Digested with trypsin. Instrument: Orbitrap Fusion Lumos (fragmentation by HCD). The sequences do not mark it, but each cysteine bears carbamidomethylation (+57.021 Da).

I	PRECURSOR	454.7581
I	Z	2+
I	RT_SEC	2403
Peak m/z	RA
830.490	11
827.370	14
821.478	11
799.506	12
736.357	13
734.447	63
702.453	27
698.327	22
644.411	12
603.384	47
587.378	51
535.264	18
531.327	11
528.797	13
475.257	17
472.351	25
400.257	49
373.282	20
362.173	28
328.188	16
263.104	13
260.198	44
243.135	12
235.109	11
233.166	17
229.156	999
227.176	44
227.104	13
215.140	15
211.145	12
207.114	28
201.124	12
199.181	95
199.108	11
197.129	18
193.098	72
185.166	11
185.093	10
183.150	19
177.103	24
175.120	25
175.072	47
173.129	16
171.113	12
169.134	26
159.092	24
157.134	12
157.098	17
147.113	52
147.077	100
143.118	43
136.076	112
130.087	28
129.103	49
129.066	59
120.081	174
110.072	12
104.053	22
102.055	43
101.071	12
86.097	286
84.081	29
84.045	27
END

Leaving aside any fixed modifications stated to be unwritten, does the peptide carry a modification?
No modification to report.

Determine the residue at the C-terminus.
That is lysine (K).

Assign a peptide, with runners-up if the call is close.
SSFDVILK - very strong

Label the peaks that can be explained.
y1 +K = 147.113; y2 +L = 260.198; y3 +I = 373.282; y4 +V = 472.351; y5 +D = 587.378; y6 +F = 734.447; y7 +S = 821.478; b2 +SS = 175.072; y1-H2O = 129.103; y1-NH3 = 130.087; a2 = 147.077; DVI internal = 328.188; FDV internal = 362.173; FDVI internal = 475.257; immonium K-NH3 = 84.081; immonium L/I = 86.097; immonium F = 120.081

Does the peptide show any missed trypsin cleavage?
No missed cleavages.